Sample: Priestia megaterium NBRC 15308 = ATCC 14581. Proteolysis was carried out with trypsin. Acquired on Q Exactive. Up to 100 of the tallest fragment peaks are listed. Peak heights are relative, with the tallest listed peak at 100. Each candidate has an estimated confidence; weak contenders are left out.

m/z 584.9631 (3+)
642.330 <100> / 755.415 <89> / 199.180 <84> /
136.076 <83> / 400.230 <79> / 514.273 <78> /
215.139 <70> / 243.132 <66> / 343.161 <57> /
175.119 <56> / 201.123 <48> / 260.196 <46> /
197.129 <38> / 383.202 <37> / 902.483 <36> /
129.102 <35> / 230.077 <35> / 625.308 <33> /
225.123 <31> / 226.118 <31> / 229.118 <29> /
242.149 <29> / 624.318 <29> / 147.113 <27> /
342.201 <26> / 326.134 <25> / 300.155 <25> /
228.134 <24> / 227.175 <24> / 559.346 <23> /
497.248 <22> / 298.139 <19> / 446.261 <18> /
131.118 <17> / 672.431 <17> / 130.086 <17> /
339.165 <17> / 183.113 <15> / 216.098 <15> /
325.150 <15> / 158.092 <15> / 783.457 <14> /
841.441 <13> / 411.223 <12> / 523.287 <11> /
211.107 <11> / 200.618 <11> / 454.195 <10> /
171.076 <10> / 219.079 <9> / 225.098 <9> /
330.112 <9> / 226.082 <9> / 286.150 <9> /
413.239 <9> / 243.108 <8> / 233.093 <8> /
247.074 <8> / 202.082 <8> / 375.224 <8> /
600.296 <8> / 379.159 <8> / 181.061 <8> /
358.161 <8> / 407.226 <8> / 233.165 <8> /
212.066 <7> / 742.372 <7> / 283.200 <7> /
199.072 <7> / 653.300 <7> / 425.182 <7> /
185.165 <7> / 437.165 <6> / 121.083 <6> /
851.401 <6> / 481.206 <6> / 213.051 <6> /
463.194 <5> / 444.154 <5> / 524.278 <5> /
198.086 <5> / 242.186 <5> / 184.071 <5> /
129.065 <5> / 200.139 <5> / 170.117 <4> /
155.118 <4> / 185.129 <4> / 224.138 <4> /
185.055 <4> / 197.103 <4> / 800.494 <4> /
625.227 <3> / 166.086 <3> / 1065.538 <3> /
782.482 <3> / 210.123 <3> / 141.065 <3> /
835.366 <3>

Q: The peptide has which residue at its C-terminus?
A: Arginine, symbol R.

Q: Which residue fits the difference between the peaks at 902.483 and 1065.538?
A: The step is 163.055; tyrosine (Y) has residue mass 163.063 and matches it.

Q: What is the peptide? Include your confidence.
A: LIDMTNYFIQNPQR - 99%

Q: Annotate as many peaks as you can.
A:
m/z 175.119: y1
m/z 400.230: y3
m/z 200.618: y3^2
m/z 514.273: y4
m/z 642.330: y5
m/z 755.415: y6
m/z 902.483: y7
m/z 1065.538: y8
m/z 227.175: b2
m/z 342.201: b3
m/z 851.401: b7
m/z 158.092: y1-NH3
m/z 286.150: y2-NH3
m/z 383.202: y3-NH3
m/z 497.248: y4-NH3
m/z 625.308: y5-NH3
m/z 199.180: a2
m/z 379.159: int TNY
m/z 425.182: int NYF
m/z 136.076: imm Y

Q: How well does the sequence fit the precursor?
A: Using the theoretical m/z of 584.9628, one obtains an error of +0.6 ppm.

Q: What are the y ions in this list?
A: y1, y3, y4, y5, y6, y7 and y8.

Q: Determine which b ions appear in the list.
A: b2, b3 and b7.

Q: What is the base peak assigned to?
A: m/z 642.330 represents y5, namely the last 5 residues (QNPQR), charge 1+.